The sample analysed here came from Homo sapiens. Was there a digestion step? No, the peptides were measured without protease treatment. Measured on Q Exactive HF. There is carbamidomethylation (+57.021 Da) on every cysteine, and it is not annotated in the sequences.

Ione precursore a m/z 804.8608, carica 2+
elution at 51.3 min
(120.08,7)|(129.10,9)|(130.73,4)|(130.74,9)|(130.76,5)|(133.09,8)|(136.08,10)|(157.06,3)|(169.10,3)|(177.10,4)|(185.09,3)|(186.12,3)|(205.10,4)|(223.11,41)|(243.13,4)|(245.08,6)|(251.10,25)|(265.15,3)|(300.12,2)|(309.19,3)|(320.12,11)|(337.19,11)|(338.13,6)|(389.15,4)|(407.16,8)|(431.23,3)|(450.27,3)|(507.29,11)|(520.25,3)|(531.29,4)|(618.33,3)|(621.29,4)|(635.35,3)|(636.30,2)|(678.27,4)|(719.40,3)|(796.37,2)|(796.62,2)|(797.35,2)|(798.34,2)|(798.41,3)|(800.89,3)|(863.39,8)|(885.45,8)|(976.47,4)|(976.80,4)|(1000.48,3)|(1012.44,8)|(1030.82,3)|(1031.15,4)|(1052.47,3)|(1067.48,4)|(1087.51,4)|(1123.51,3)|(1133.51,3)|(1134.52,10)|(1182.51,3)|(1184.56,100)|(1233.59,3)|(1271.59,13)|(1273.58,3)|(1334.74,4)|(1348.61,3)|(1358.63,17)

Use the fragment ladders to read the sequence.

The neutral mass of the precursor (m/z 804.8608, 2+) is 1607.707 Da.

y series from the C-terminal end, starting value H2O + H+ (19.018):
y2 265.15: +246.13 = a gap, perhaps F + V
y4 450.27: +185.12 = a gap, perhaps G + K
y5 507.29: +57.02 = G
y6 635.35: +128.06 = Q
y7 798.41: +163.06 = Y
y8 885.45: +87.04 = S
y9 1000.48: +115.03 = D
y10 1087.51: +87.03 = S
y11 1184.56: +97.05 = P
y12 1271.59: +87.03 = S
y13 1358.63: +87.04 = S
MH+ - last y ion: 250.08 = a gap, perhaps S + Y

The b ladder begins at 1.007 (a proton) and is read from the N-terminus:
b2 251.10: +250.09 = a gap, perhaps S + Y
b3 338.13: +87.03 = S

Partial sequence: (250.09 Da)SSPSDSYQG(185.12 Da)(246.13 Da).

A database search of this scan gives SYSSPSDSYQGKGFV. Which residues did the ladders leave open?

Gap 250.09 -> SY (250.095)
Gap 185.12 -> KG (185.116)
Gap 246.13 -> FV (246.137)
Whole peptide: calculated 1607.710 Da, measured 1607.707.

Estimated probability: 0.99
Interpreted peaks: 120.08 is immonium F | 136.08 is immonium Y | 177.10 is internal GF-CO | 185.09 is internal SP | 186.12 is internal GK | 205.10 is internal GF | 223.11 is a2+ | 251.10 is b2+ | 265.15 is y2+ | 300.12 is internal PSD | 320.12 is b3-H2O+ | 338.13 is b3+ | 407.16 is b4-H2O+ | 450.27 is y4+ | 507.29 is y5+ | 618.33 is y6-NH3+ | 635.35 is y6+ | 636.30 is y12++ | 678.27 is internal PSDSYQ | 798.41 is y7+ | 885.45 is y8+ | 1000.48 is y9+ | 1087.51 is y10+ | 1184.56 is y11+ | 1271.59 is y12+ | 1358.63 is y13+